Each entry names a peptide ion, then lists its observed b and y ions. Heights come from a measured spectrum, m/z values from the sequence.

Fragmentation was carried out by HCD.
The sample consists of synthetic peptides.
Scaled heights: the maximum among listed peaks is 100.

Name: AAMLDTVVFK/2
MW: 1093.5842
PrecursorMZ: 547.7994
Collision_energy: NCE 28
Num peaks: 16
143.081 22 b2
147.113 10 y1
274.122 27 b3
294.181 17 y2
387.206 3 b4
393.250 10 y3
411.242 3 y7++
476.762 20 y8++
492.318 5 y4
502.233 2 b5
512.281 2 y9++
593.366 17 y5
708.393 88 y6
821.477 100 y7
952.517 61 y8
1023.554 6 y9

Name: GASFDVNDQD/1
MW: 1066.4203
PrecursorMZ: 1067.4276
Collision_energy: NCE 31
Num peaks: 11
129.066 10 b2
216.098 68 b3
262.103 84 y2
363.166 19 b4
377.130 35 y3
478.193 100 b5
491.173 51 y4
577.262 71 b6
590.242 16 y5
691.305 16 b7
806.332 22 b8

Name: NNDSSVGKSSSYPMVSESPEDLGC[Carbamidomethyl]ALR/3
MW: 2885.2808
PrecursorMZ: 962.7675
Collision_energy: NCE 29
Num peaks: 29
175.119 17 y1
229.093 25 b2
288.203 15 y2
344.120 5 b3
431.152 8 b4
515.753 28 y9++
519.271 4 y4
559.269 7 y10++
576.292 21 y5
617.253 6 b6
662.294 7 b13++
689.376 31 y6
727.814 5 b14++
802.369 4 b8
804.403 20 y7
830.887 10 y15++
889.401 7 b9
933.446 13 y8
976.433 5 b10
1030.499 100 y9
1063.465 5 b11
1117.531 61 y10
1226.528 24 b12
1228.575 9 y23++
1246.573 16 y11
1333.605 55 y12
1432.674 12 y13
1454.622 7 b14
1660.767 8 y15

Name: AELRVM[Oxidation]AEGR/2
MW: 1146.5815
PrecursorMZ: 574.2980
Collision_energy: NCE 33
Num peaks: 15
175.119 26 y1
201.087 14 b2
232.140 60 y2
314.171 2 b3
361.183 2 y3
432.220 7 y4
470.272 6 b4
474.258 100 y8++
569.341 2 b5
579.255 5 y5
678.324 8 y6
716.376 5 b6
787.413 5 b7
916.456 21 b8
973.477 5 b9

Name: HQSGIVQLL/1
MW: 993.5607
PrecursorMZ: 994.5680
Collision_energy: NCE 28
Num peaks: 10
266.125 60 b2
353.157 17 b3
373.245 6 y3
410.178 12 b4
523.262 78 b5
622.331 93 b6
729.451 11 y7
750.389 83 b7
857.509 14 y8
863.473 100 b8

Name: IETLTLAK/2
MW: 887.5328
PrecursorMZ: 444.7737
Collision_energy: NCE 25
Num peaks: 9
147.113 3 y1
218.150 5 y2
243.134 53 b2
331.234 5 y3
344.182 4 b3
432.282 10 y4
545.366 9 y5
646.413 100 y6
775.456 40 y7

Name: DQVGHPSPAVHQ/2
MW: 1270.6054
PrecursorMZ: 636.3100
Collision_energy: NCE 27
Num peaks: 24
147.076 24 y1
244.093 30 b2
284.135 66 y2
343.161 7 b3
383.204 6 y3
400.183 6 b4
436.722 11 y8++
465.233 15 y9++
494.746 2 b10++
514.767 22 y10++
537.242 74 b5
551.294 16 y5
563.275 77 b11++
578.797 16 y11++
634.294 3 b6
638.326 6 y6
721.326 8 b7
735.378 100 y7
872.437 9 y8
889.416 11 b9
929.459 17 y9
988.485 65 b10
1028.527 6 y10
1125.544 8 b11